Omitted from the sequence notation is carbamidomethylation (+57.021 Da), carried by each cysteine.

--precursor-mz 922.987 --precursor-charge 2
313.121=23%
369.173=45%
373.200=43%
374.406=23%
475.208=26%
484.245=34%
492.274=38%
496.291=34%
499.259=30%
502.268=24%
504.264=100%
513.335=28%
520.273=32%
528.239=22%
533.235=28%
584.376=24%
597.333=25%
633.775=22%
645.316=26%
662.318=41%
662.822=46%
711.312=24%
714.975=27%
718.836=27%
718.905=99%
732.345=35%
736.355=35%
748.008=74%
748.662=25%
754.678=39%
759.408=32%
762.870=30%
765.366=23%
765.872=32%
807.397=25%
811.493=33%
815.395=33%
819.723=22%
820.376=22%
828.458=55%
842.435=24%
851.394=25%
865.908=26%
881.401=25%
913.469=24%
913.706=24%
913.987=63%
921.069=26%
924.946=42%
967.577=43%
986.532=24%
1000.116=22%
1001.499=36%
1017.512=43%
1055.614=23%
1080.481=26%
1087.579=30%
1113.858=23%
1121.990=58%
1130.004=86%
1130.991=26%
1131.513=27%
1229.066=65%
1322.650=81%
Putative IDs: {"YPGDVILTGTPPGVGVFR": "60%"}
Measured neutral mass: 1843.959 Da
Peak identities: 828.458 y8; 986.532 y10 +GT; 1087.579 y11 +T; 645.316 b6; 1017.512 b10; 913.987 prec-18(2+)

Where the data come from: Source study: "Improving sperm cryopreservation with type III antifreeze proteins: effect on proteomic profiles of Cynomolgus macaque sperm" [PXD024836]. Sample details: organism: Macaca fascicularis; material: sperm. The digestion used trypsin. Data acquired on timsTOF Pro.